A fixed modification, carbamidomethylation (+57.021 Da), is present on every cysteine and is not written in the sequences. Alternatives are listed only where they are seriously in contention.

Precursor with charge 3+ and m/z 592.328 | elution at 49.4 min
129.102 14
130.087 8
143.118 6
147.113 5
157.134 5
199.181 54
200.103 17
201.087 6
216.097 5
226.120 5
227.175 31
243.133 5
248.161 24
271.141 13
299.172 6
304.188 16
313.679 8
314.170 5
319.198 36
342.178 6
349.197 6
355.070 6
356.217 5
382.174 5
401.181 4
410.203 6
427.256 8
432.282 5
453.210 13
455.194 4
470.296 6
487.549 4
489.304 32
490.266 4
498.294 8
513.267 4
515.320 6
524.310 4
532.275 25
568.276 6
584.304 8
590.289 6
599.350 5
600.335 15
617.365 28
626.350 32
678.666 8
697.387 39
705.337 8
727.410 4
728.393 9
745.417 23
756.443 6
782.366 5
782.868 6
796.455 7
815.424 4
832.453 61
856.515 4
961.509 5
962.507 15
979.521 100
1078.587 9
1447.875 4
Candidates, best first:
1. LLEAAQAVFSQQGIATK (firm)
Elemental formula: C79H131N21O25
Explained intensity: 77%
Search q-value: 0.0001
Protein: Universal stress protein Sll1654 (sll1654, P72817)
Protein positions: 83-99
Protein's organism: Synechocystis sp.
Matched peaks: 979.521 y9+ | 832.453 y8+ | 199.181 a2+ | 697.387 b7+ | 319.198 y3+ | 626.350 b6+ | 489.304 y5+ | 227.175 b2+ | 617.365 y6+ | 248.161 y2+ | 745.417 y7+ | 200.103 int. AQ | 600.335 y6-NH3+ | 129.102 y1-H2O+ | 271.141 int. AAQ | 728.393 y7-NH3+ | 1078.587 y10+ | 498.294 b5+ | 427.256 b4+ | 130.087 y1-NH3+ | 796.455 b8+ | 299.172 int. QAV | 201.087 int. EA | 342.178 int. AAQA | 470.296 a5+ | 961.509 y9-H2O+ | 356.217 b3+ | 147.113 y1+ | 314.170 int. LEA | 599.350 y6-H2O+ | 243.133 int. LE | 216.097 int. SQ | 432.282 y4+ | 815.424 y8-NH3+ | 490.266 y9++ | 727.410 y7-H2O+ | 401.181 int. SQQG

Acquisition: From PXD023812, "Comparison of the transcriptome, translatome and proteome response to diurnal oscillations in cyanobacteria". Species of origin: Synechocystis sp. PCC 6803 substr. GT-I. The sample: strain: PCC 6803 substrain GT-I; material: cells; medium: BG-11; setting: turbidostat photobioreactor, artificial day-night light regime, 7% CO2. enzyme=trypsin. Spectra were acquired by HCD fragmentation; the instrument was Q Exactive HF.